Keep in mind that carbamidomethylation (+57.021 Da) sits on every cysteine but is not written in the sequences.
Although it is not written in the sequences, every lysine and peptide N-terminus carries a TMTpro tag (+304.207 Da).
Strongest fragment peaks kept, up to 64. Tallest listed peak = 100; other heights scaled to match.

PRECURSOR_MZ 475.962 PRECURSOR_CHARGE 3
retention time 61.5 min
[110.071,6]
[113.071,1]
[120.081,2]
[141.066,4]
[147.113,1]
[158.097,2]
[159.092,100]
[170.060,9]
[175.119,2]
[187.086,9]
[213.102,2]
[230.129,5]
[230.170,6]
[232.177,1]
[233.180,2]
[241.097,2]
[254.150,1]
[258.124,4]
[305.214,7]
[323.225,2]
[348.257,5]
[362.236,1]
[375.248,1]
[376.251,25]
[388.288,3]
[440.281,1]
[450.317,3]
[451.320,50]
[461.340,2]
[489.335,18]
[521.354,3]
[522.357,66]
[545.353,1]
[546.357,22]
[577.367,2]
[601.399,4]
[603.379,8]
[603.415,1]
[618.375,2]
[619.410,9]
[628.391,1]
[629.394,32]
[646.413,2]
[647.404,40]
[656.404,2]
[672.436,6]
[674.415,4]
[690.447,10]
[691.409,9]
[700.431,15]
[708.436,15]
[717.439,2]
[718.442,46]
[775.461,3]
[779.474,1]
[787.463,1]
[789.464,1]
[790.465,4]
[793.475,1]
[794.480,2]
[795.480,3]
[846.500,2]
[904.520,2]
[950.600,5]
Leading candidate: ALGTAWAK, probability 99%
Modified residues: only the fixed ones; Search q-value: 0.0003; Species: Rattus norvegicus; Precursor neutral mass: 1424.864 Da; Residues whose order the peaks leave open: none
Peak identities: {"159.092": "immonium W", "230.129": "int. AW-CO", "258.124": "int. AW", "305.214": "tag ion", "348.257": "a1", "376.251": "b1", "451.320": "y1", "461.340": "a2", "489.335": "b2", "522.357": "y2", "546.357": "b3", "619.410": "a4", "629.394": "b4-H2O", "647.404": "b4", "690.447": "a5", "691.409": "y3-NH3", "700.431": "b5-H2O", "708.436": "y3", "718.442": "b5", "779.474": "y4", "904.520": "b6"}

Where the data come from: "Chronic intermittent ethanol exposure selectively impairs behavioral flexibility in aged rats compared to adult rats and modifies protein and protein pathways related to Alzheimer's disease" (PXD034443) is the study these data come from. Material from Rattus norvegicus was analysed. Sample details: material: hippocampus; time: young adult (8 weeks old at start); tmt mix: ethanol gavage and water gavage rats; fraction: 18. The proteins underwent trypsin digestion. What were the spectra measured on? Q Exactive HF.